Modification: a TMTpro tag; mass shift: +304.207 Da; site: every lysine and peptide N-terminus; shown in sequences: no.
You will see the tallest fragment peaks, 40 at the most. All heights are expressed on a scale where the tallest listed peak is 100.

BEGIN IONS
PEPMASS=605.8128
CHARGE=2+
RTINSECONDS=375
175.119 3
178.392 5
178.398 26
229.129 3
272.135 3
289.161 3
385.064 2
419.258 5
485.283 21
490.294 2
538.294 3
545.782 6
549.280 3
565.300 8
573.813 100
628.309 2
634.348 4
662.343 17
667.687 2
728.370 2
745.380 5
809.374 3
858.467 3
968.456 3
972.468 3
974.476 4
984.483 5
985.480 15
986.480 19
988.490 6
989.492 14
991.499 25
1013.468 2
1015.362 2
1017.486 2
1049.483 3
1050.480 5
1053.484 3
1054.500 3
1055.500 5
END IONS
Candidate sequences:
1. NAGDM[+15.9949]INR [0.90]
Calculated mass: 1209.6097 Da | Mass error: +1.1 ppm | Intensity explained: 50% | Species: Saccharomyces cerevisiae | Precursor neutral mass: 1209.611 Da | Order not shown by the fragments: G3-D4
What each peak is: 175.12 y1, 272.14 y2-NH3, 289.16 y2, 419.26 b1, 485.28 y4-CH4SO, 490.29 b2, 549.28 y4, 573.81 parent-CH4SO²⁺, 634.35 a4, 662.34 b4, 728.37 y7-CH4SO, 745.38 b5-CH4SO, 809.37 b5, 858.47 b6-CH4SO

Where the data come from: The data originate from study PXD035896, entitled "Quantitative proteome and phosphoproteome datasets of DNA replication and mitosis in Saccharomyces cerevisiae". Derived from Saccharomyces cerevisiae. Cells harvested by centrifugation, rinsed with 20% TCA, digested, TMT-labelled and multiplexed; proteome and phosphopeptide-enriched fractions analysed on Orbitrap Fusion Lumos and Orbitrap Eclipse. Sample conditions: strain: W303; material: cells; genotype: wild type; medium: YEPD (yeast extract, peptone, glucose); method: TMT isobaric labelling. Enzyme: trypsin. Ions fragmented via HCD.